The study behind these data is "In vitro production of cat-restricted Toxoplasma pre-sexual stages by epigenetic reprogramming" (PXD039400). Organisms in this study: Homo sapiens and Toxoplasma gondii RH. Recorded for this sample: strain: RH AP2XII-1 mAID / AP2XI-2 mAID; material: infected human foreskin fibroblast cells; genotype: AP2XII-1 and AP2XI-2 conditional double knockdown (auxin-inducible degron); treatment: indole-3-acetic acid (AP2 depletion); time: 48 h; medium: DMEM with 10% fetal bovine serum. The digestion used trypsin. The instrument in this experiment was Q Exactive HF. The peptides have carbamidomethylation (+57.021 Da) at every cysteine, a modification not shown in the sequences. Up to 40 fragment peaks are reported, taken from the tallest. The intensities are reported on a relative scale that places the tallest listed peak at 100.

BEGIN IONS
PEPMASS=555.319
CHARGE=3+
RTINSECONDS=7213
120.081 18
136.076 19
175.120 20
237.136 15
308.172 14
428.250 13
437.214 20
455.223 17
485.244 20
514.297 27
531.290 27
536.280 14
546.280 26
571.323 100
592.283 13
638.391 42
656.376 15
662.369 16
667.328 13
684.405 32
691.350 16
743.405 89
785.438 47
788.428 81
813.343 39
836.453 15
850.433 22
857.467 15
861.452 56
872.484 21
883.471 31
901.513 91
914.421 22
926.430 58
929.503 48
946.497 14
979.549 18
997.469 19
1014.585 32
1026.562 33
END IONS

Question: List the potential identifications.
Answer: ALKDPLPGSTLGPLER
Certainty: almost certain
Alternative assignments: none

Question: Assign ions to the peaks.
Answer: 175.120 = y1+ +R, 514.297 = y4+ +PLE, 571.323 = y5+ +G, 684.405 = y6+ +L, 785.438 = y7+ +T, 872.484 = y8+ +S, 929.503 = y9+ +G, 1026.562 = y10+ +P, 428.250 = b4+, 638.391 = b6+ +PL, 788.428 = y15-NH3++